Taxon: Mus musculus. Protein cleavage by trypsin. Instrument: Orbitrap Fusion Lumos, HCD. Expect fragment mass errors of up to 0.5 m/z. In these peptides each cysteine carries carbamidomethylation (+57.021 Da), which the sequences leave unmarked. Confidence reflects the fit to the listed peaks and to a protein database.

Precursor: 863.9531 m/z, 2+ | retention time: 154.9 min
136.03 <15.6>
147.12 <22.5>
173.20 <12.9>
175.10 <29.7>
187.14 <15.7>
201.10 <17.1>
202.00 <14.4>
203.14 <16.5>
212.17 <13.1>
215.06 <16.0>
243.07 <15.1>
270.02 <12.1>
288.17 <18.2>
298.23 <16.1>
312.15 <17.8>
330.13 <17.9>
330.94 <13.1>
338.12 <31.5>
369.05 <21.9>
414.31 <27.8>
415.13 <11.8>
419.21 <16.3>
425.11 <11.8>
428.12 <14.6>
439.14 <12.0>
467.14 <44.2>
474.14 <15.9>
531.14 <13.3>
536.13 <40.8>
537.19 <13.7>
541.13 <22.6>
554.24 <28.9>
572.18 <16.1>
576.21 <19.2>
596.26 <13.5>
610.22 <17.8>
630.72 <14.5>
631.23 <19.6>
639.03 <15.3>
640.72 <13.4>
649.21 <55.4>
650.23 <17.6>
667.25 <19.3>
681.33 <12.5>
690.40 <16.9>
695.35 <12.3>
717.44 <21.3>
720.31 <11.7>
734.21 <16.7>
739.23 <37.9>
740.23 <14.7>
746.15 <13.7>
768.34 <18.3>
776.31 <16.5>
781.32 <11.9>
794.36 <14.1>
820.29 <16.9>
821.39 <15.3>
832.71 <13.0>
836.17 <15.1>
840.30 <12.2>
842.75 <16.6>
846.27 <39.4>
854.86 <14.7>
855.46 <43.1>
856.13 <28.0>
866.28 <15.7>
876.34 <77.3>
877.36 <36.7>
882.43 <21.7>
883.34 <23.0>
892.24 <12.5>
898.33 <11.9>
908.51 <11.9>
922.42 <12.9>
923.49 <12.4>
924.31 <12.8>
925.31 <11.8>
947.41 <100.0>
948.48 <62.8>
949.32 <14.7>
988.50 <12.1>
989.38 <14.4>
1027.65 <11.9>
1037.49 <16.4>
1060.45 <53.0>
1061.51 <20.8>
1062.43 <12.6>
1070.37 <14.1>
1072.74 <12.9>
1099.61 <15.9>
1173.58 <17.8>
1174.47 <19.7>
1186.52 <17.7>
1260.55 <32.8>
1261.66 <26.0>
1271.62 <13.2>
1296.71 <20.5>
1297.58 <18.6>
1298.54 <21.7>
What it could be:
* [Gln->pyro-Glu]-QLLESLLAHYCQLR (confidence 0.99)
Mods: cyclisation to pyroglutamate on the N-terminus
Chemical formula: C77H123N21O22S
Monoisotopic mass: 1725.8872 Da
Precursor error: +2.6 ppm
Intensity explained: 42%
Bonds covered: 10 of 13
Observed mass: 1725.892 Da
Stretches of unproven order: Q1-L3, C11-Q12
Annotation: 136.03 Y immonium, 175.10 y1+, 288.17 y2+, 338.12 b3+, 439.14 a4+, 467.14 b4+, 474.14 y7++, 536.13 b5-H2O+, 554.24 b5+, 576.21 y4+, 630.72 y10++, 649.21 b6-H2O+, 667.25 b6+, 695.35 y11++, 739.23 y5+, 740.23 y5+ 13C, 854.86 p-H2O++, 876.34 y6+, 877.36 y6+ 13C, 947.41 y7+, 948.48 y7+ 13C, 988.50 b9+, 1060.45 y8+, 1061.51 y8+ 13C, 1173.58 y9+, 1260.55 y10+, 1261.66 y10+ 13C